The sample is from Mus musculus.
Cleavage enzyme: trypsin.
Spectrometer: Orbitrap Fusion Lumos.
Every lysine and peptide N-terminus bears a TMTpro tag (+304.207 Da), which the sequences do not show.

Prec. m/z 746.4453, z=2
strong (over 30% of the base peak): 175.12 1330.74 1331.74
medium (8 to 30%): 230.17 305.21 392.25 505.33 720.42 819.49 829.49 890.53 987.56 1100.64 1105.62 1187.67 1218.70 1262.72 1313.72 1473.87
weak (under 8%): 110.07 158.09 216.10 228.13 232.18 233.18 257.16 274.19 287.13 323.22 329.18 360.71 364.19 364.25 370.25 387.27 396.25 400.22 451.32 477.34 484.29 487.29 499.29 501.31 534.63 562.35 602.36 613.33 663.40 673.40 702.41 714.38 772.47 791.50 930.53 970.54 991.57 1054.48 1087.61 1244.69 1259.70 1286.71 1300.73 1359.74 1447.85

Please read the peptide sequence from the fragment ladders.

The precursor ion (m/z 746.4453, charge 2+) has a neutral mass of 1490.876 Da.

y ladder from the C-terminus, baseline water + proton = 19.018:
y1 175.12: +156.10 = R
y2 274.19: +99.07 = V
y3 387.27: +113.08 = L/I
y4 501.31: +114.04 = N
y5 602.36: +101.05 = T
y6 673.40: +71.04 = A
y7 772.47: +99.07 = V
y8 829.49: +57.02 = G
y9 930.53: +101.04 = T
y10 987.56: +57.03 = G
y11 1100.64: +113.08 = L/I
The gap from the last y ion to the whole peptide (MH+) is 391.24, which corresponds to S with the terminal +304.21

With a proton (1.007) as the starting point, the b ladder from the N-terminus reads:
b1 392.25: +391.24 = S with the terminal +304.21
b2 505.33: +113.08 = L/I
b3 562.35: +57.02 = G
b4 663.40: +101.05 = T
b5 720.42: +57.02 = G
b6 819.49: +99.07 = V
b7 890.53: +71.04 = A
b8 991.57: +101.04 = T
b9 1105.62: +114.05 = N
b10 1218.70: +113.08 = L/I
Final b -> MH+ less water: 255.17 = a gap consistent with R + V

SLGTGVATNLVR is the matched peptide, and its calculated mass is 1490.874 Da. These steps cannot tell L from I.

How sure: 0.99
Fragment annotation: 158.09 is y1-NH3 | 175.12 is y1 | 216.10 is int. TN | 228.13 is int. NL | 257.16 is y2-NH3 | 274.19 is y2 | 287.13 is int. ATN | 305.21 is intact tag | 329.18 is int. TNL | 364.25 is a1 | 370.25 is y3-NH3 | 387.27 is y3 | 392.25 is b1 | 400.22 is int. ATNL | 477.34 is a2 | 484.29 is y4-NH3 | 501.31 is y4 | 505.33 is b2 | 562.35 is b3 | 602.36 is y5 | 663.40 is b4 | 673.40 is y6 | 702.41 is b5-H2O | 720.42 is b5 | 772.47 is y7 | 791.50 is a6 | 819.49 is b6 | 829.49 is y8 | 890.53 is b7 | 930.53 is y9 | 970.54 is y10-NH3 | 987.56 is y10 | 991.57 is b8 | 1087.61 is b9-H2O | 1100.64 is y11 | 1105.62 is b9 | 1218.70 is b10